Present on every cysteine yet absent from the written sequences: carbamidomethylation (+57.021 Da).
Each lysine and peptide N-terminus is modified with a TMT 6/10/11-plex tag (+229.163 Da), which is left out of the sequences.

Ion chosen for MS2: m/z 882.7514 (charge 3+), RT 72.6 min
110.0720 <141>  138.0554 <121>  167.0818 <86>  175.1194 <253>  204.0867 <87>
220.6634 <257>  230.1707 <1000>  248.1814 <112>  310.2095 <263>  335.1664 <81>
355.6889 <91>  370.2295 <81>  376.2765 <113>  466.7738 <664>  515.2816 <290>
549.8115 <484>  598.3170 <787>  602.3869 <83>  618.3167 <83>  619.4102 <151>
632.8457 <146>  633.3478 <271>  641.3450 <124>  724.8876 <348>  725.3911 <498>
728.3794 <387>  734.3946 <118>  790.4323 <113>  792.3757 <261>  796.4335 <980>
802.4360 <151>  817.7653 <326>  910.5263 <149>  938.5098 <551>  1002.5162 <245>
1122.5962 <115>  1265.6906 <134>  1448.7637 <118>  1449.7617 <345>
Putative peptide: M(+15.99)GPSSSPIPSPS(+79.97)PS(+79.97)PTDSKR (0.45); alternatively M(+15.99)GPSSSPIPS(+79.97)PSPS(+79.97)PTDSKR (0.40)
Localization is not certain.
Protein match: Protein kinase C gamma type (Prkcg, P63318) | Organism: Mus musculus
Fragment assignments, taking the likeliest candidate: [(175.1194, "y(1)"), (619.4102, "y(3)"), (310.2095, "y(3)++"), (466.7738, "y(6)++"), (618.3167, "b(4)"), (792.3757, "b(6)"), (1002.5162, "b(8)"), (602.3869, "y(3)-NH3"), (549.8115, "y(8)-H3PO4++"), (370.2295, "b(2)-CH4SO"), (641.3450, "b(5)-CH4SO"), (728.3794, "b(6)-CH4SO"), (1122.5962, "b(10)-CH4SO"), (230.1707, "tag ion")]

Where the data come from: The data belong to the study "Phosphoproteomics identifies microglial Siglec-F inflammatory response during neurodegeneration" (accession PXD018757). The sample originates from Mus musculus. The sample: method: TMT labelled, phosphopeptide enrichment, LC-MS/MS. Proteins were digested with trypsin. Fragmentation | HCD.